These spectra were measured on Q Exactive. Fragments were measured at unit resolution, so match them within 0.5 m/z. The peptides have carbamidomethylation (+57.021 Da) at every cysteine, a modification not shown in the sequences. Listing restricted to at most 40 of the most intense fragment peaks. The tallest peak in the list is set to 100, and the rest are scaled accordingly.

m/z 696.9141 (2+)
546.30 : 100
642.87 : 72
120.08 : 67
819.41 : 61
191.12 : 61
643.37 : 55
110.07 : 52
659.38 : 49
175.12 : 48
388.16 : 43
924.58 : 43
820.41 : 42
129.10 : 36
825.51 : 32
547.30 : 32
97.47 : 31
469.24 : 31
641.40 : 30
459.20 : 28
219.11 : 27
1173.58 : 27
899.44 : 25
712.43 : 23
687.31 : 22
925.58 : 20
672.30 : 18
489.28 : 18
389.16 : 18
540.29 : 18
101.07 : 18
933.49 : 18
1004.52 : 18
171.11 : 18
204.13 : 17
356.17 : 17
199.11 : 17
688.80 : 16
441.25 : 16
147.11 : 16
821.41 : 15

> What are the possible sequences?
- TPNGVVLAPVQLGK	highly likely
- [Acetyl]-IITVVHDLKNAK	less likely

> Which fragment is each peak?
  924.58 y9
  129.10 y1-H2O
  825.51 y8
  469.24 b5
  641.40 y6
  712.43 y7
  925.58 y9 13C
  540.29 a6
  171.11 a2
  204.13 y2
  199.11 b2
  441.25 a5
  147.11 y1

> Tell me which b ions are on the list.
b2 and b5.

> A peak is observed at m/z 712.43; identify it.
m/z 712.43 corresponds to y7, i.e. the last 7 residues (APVQLGK), charge 1+.